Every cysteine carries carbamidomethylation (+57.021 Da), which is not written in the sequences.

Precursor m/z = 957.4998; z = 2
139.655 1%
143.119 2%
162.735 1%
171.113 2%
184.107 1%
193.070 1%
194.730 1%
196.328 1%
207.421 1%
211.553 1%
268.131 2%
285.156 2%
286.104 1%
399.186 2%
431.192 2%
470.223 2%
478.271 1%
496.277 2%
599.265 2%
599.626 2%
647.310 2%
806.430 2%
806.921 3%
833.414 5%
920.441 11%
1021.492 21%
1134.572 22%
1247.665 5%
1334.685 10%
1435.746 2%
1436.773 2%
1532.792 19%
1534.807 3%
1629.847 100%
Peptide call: AVNPPTSLLTSSVTENQR, 0.99
Formula: C80H136N24O30 | Precursor error: -0.2 ppm | Backbone bonds with an ion: 11 of 17 | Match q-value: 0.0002 | Species: Trichoplusia ni | Observed mass: 1912.985 Da | Order not fixed by the main ion series: A1-V2, S12-V13, T14-R18
Interpreted peaks: 1629.847 = y15, 1134.572 = y10, 1021.492 = y9, 1532.792 = y14, 920.441 = y8, 1334.685 = y12, 1247.665 = y11, 833.414 = y7, 806.921 = y15-17^2, 171.113 = b2, 1435.746 = y13, 496.277 = internal-PPTSL, 285.156 = b3, 647.310 = y5, 143.119 = a2, 268.131 = b3-17, 806.430 = y15-18^2

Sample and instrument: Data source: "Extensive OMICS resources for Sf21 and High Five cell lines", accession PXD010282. Species listed for the study: Spodoptera frugiperda and Trichoplusia ni. The sample: strain: High Five; material: cells; extract: tryptic peptides, high pH reversed-phase prefractionated; method: MaxQuant Andromeda peak list, HCD FTMS. Digested with trypsin. Multiply charged fragments may be listed at their singly charged m/z, since the data were charge-deconvoluted.